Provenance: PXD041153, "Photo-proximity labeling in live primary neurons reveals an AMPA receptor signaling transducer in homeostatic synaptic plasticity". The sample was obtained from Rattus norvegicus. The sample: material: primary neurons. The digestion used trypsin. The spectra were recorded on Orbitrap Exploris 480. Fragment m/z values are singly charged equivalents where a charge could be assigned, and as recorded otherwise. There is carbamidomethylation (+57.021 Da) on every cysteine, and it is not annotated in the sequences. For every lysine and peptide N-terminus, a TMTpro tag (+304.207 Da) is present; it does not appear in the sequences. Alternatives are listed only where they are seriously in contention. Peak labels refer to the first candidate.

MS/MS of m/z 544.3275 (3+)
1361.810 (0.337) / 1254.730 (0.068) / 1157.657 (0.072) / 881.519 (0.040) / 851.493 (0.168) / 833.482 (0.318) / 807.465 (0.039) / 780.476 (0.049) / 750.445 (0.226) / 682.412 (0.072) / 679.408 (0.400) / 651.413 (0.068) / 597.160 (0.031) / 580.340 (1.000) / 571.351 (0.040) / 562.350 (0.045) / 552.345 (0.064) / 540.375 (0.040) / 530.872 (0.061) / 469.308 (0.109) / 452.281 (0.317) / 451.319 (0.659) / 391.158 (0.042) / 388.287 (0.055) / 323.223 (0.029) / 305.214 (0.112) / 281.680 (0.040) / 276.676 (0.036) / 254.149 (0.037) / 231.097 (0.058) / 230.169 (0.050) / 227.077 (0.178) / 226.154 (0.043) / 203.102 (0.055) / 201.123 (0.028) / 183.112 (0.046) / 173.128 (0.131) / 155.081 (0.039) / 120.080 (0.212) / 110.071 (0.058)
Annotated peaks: F immonium at 120.080, internal TV-28 at 173.128, internal TV-18 at 183.112, internal TV at 201.123, internal TE-28 at 203.102, internal TE at 231.097, y2-18^2 at 281.680, cleaved tag at 305.214, y1 at 451.319, b1 at 452.281, a2 at 552.345, y2-18 at 562.350, b2 at 580.340, a3 at 651.413, b3 at 679.408, b4 at 750.445, y4 at 780.476, b5-18 at 833.482, b5 at 851.493, y5 at 881.519
Rank 1: FQVATVTEK
Reliability: 99%
Molecular formula: C62[13C]14H125N13[15N]4O21; Theoretical neutral mass: 1629.9587 Da; Error: +1.2 ppm; Bonds covered: 6 of 8; Species: Rattus norvegicus; Observed mass: 1629.961 Da